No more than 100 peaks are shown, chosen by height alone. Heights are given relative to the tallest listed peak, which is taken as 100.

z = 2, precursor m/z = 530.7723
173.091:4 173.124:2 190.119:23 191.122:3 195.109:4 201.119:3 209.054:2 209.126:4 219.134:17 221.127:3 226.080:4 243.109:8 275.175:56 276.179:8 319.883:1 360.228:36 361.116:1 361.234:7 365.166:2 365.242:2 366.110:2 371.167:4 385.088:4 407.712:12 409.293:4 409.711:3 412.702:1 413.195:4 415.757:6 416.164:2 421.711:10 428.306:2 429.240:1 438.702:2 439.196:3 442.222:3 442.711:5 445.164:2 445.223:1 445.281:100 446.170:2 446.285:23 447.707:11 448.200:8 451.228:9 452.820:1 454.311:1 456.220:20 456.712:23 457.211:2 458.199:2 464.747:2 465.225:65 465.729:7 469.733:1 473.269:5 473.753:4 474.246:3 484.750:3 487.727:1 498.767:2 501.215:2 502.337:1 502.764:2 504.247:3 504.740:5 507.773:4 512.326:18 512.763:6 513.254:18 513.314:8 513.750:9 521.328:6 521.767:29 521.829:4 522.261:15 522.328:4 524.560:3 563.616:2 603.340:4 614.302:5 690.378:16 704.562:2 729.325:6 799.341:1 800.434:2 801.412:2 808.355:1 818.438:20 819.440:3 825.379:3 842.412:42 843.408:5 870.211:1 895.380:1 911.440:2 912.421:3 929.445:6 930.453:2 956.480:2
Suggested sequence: NQQSRDLSL (0.99)
PTMs: none
Elemental formula: C42H73N15O17
Theoretical neutral mass: 1059.5309 Da
Error: -0.8 ppm
Matched intensity: 41%
Bond coverage: 8 of 8
Protein match: E3 ubiquitin-protein ligase UBR5 (UBR5, O95071)
Residues: 2234-2242
Residues the ladder does not order: none
Annotation: b8++ at 465.225, b7 at 842.412, p-H2O++ at 521.767, b8-NH3++ at 456.712, y7 at 818.438, b8-H2O++ at 456.220, y2 at 219.134, y6 at 690.378, p-NH3++ at 522.261, b7++ at 421.711, b2 at 243.109, b8++ iso1 at 465.729, b8 at 929.445, b6 at 729.325, b5 at 614.302, b7 iso1 at 843.408, b2-NH3 at 226.080, b3 at 371.167, b7-NH3++ at 413.195, y8++ at 473.753, y7 iso1 at 819.440, b7-NH3 at 825.379, b8-NH3 at 912.421, y7-NH3 at 801.412, b6++ at 365.166, b8-H2O at 911.440, b4 at 458.199, y8-H2O++ at 464.747, b8-NH3++ iso1 at 457.211, b8 iso1 at 930.453, y7-H2O at 800.434, b7-H2O++ at 412.702

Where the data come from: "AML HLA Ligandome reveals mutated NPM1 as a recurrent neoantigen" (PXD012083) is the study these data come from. Source organism: Homo sapiens. Conditions of this sample: material: peripheral blood mononuclear cells; clinical group: acute myeloid leukemia; extract: HLA-bound peptides (immunoprecipitation). The analysis was done without digesting the sample with a protease. Fragmentation | CID.